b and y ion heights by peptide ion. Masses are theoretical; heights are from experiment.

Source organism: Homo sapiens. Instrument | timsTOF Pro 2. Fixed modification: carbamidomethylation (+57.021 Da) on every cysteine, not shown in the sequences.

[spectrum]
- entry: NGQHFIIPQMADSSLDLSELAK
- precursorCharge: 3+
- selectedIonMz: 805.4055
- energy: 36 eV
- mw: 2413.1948
# 质荷比;相对强度;归属
454.243;100;b8 2+
697.342;98;b6
583.792;97;b10 2+
349.174;95;b6 2+
619.311;90;b11 2+
1042.491;84;b19 2+
810.426;80;b7
1099.033;75;b20 2+
1248.632;72;y12
518.272;63;b9 2+
676.824;61;b12 2+
775.420;49;y7
802.895;47;y15 2+
1035.537;44;b9
547.309;43;y5
1062.568;42;y10
1177.595;35;y11
584.258;33;b5
888.504;25;y8
975.536;23;y9
1237.615;13;b11
1166.578;10;b10
660.393;9;y6

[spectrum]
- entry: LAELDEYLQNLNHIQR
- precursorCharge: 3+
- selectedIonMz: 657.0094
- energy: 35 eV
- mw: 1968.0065
# 质荷比;相对强度;归属
649.852;100;y10 2+
447.749;53;y7 2+
568.320;53;y9 2+
714.373;48;y11 2+
511.778;43;y8 2+
314.171;38;b3
667.363;37;y5
553.320;36;y4
334.185;36;y5 2+
928.469;33;y15 2+
780.448;32;y6
303.178;30;y2
542.282;28;b5
771.887;27;y12 2+
1022.549;27;y8
1298.696;27;y10
892.950;26;y14 2+
416.262;26;y3
671.325;25;b6
834.388;25;b7
894.490;22;y7
390.727;21;y6 2+
1542.766;14;y12
828.429;11;y13 2+
1135.633;5;y9

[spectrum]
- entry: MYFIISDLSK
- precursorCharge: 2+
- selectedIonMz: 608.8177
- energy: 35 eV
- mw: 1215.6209
# 质荷比;相对强度;归属
922.524;100;y8
234.145;99;y2
462.256;87;y4
662.372;72;y6
347.229;69;y3
549.288;66;y5
775.456;65;y7
1085.588;65;y9
442.180;53;b3

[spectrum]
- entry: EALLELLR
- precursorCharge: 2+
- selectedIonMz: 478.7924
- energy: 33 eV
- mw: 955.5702
# 质荷比;相对强度;归属
530.330;100;y4
401.287;99;y3
643.414;91;y5
288.203;42;y2
427.255;32;b4
756.498;27;y6
201.087;22;b2
314.171;16;b3
827.535;16;y7

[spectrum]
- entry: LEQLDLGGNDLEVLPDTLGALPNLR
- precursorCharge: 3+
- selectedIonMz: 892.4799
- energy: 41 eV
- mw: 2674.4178
# 质荷比;相对强度;归属
499.299;100;y4
583.830;97;y11 2+
640.372;94;y12 2+
740.441;92;y7
599.304;87;b5
1166.653;87;y11
371.193;81;b3
1378.805;63;y13
712.388;62;b6
853.525;59;y8
1069.600;56;y10
826.430;48;b8
1168.584;46;b11
1055.500;43;b10
1297.627;40;b12
1396.695;40;b13
954.573;38;y9
612.383;27;y5
940.473;27;b9
1509.780;14;b14
1279.737;11;y12

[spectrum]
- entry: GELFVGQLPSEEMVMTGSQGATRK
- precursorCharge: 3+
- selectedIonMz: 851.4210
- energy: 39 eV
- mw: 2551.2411
# 质荷比;相对强度;归属
532.320;100;y5
1003.985;94;y19 2+
854.903;85;y16 2+
905.480;85;y9
447.224;83;b4
300.155;80;b3
546.292;80;b5
568.298;74;y11 2+
1183.596;74;y22 2+
1053.520;69;y20 2+
698.340;56;y13 2+
1028.541;42;b10
1036.520;30;y10
1286.626;28;b12
660.379;24;y6